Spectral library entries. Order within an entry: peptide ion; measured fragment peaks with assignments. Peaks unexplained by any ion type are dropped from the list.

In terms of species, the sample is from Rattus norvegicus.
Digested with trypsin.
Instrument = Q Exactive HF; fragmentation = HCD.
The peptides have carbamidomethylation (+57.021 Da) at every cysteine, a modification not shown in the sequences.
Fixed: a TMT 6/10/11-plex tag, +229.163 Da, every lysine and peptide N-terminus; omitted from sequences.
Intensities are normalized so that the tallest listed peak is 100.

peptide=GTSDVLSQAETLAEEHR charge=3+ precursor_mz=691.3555
101.072 ; intensité 12 [Q immonium]
110.072 ; intensité 7 [H immonium]
175.119 ; intensité 19 [y1+]
216.098 ; intensité 18 [SQ internal]
230.170 ; intensité 9 [cleaved tag]
312.179 ; intensité 20 [y2+]
441.224 ; intensité 11 [y3+]
570.263 ; intensité 15 [y4+]
590.299 ; intensité 65 [b4+]
641.302 ; intensité 39 [y5+]
689.368 ; intensité 100 [b5+]
754.387 ; intensité 24 [y6+]
802.451 ; intensité 43 [b6+]
855.437 ; intensité 34 [y7+]
871.476 ; intensité 12 [b7-H2O+]
889.483 ; intensité 16 [b7+]
966.474 ; intensité 6 [y8-H2O+]
984.475 ; intensité 29 [y8+]
1017.542 ; intensité 7 [b8+]
1055.514 ; intensité 31 [y9+]
1270.606 ; intensité 10 [y11+]
Reliability: 0.99

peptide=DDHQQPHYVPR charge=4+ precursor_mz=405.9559
101.071 ; intensité 15 [Q immonium]
110.072 ; intensité 100 [H immonium]
112.087 ; intensité 7 [R-NH3 immonium]
136.076 ; intensité 46 [Y immonium]
175.119 ; intensité 35 [y1+]
230.170 ; intensité 16 [cleaved tag]
255.145 ; intensité 14 [y2-NH3+]
272.172 ; intensité 39 [y2+]
336.186 ; intensité 7 [y5++]
345.196 ; intensité 22 [b1+]
363.173 ; intensité 16 [b4++]
371.240 ; intensité 21 [y3+]
427.205 ; intensité 20 [b5++]
460.225 ; intensité 35 [b2+]
534.306 ; intensité 51 [y4+]
544.260 ; intensité 9 [b7++]
597.284 ; intensité 10 [b3+]
671.364 ; intensité 8 [y5+]
768.419 ; intensité 10 [y6+]
853.400 ; intensité 9 [b5+]
Reliability: 0.90

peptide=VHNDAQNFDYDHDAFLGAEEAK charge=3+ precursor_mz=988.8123
110.072 ; intensité 21 [H immonium]
230.170 ; intensité 19 [cleaved tag]
253.093 ; intensité 10 [DH internal]
329.239 ; intensité 19 [b1+]
376.276 ; intensité 21 [y1+]
447.315 ; intensité 23 [y2+]
466.299 ; intensité 11 [b2+]
576.356 ; intensité 21 [y3+]
635.807 ; intensité 11 [b9++]
695.369 ; intensité 24 [b4+]
705.399 ; intensité 24 [y4+]
708.873 ; intensité 14 [y11++]
766.403 ; intensité 10 [b5+]
774.852 ; intensité 10 [b11++]
776.437 ; intensité 23 [y5+]
833.458 ; intensité 100 [y6+]
843.378 ; intensité 11 [b12++]
847.919 ; intensité 7 [y13++]
892.383 ; intensité 11 [b13-NH3++]
894.469 ; intensité 9 [b6+]
900.894 ; intensité 64 [b13++]
936.414 ; intensité 46 [b14++]
946.543 ; intensité 46 [y7+]
982.809 ; intensité 9 [precursor-H2O+++]
983.142 ; intensité 19 [precursor-NH3+++]
1001.442 ; intensité 7 [b15-NH3++]
1008.517 ; intensité 7 [b7+]
1009.949 ; intensité 32 [b15++]
1066.491 ; intensité 18 [b16++]
1093.613 ; intensité 30 [y8+]
1095.008 ; intensité 8 [b17++]
1164.647 ; intensité 28 [y9+]
1270.604 ; intensité 18 [b9+]
1279.680 ; intensité 22 [y10+]
1548.692 ; intensité 20 [b11+]
Reliability: 0.99

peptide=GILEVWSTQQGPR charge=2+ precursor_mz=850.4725
159.092 ; intensité 12 [W immonium]
175.119 ; intensité 35 [y1+]
230.170 ; intensité 100 [cleaved tag]
255.145 ; intensité 25 [y2-NH3+]
287.192 ; intensité 47 [b1+]
312.167 ; intensité 31 [y3-NH3+]
329.194 ; intensité 15 [y3+]
372.281 ; intensité 46 [a2+]
400.276 ; intensité 81 [b2+]
513.360 ; intensité 44 [b3+]
642.404 ; intensité 91 [b4+]
686.357 ; intensité 13 [y6+]
741.472 ; intensité 64 [b5+]
773.393 ; intensité 27 [y7+]
841.465 ; intensité 23 [precursor-H2O++]
841.966 ; intensité 35 [precursor-H2O++ isotope]
927.552 ; intensité 23 [b6+]
959.469 ; intensité 56 [y8+]
1014.585 ; intensité 16 [b7+]
1058.539 ; intensité 44 [y9+]
1187.583 ; intensité 40 [y10+]
1300.665 ; intensité 40 [y11+]
Reliability: 0.99

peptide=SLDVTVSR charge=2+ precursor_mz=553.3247
112.087 ; intensité 13 [R-NH3 immonium]
158.092 ; intensité 11 [y1-NH3+]
175.119 ; intensité 55 [y1+]
230.171 ; intensité 100 [cleaved tag]
245.125 ; intensité 16 [y2-NH3+]
317.203 ; intensité 9 [b1+]
544.320 ; intensité 19 [precursor-H2O++]
545.315 ; intensité 45 [b3+]
561.337 ; intensité 34 [y5+]
644.383 ; intensité 13 [b4+]
727.421 ; intensité 12 [b5-H2O+]
Reliability: 0.99